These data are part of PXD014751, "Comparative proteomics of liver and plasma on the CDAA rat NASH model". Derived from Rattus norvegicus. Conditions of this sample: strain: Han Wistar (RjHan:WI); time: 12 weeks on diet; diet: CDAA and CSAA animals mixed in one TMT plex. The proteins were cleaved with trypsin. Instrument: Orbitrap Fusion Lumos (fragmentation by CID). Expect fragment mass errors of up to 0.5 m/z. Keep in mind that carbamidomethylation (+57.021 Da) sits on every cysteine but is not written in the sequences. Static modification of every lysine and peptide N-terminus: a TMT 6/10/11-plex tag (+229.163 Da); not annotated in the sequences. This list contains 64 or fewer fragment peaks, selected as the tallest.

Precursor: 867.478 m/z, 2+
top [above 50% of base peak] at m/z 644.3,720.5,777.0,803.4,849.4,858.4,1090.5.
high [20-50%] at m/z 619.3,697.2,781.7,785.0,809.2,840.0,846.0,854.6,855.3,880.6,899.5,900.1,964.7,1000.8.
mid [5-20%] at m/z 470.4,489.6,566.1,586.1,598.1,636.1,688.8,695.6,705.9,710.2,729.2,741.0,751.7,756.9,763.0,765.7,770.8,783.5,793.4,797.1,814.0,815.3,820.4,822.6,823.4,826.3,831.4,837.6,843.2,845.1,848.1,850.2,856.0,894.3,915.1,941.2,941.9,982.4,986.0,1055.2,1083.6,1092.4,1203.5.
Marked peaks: {"644.3": "b4", "1090.5": "y10", "858.4": "precursor-H2O^2", "854.6": "b6", "880.6": "y8"}
Match: EATIPIVNGLSDLY (0.50)
Observed mass: 1732.941 Da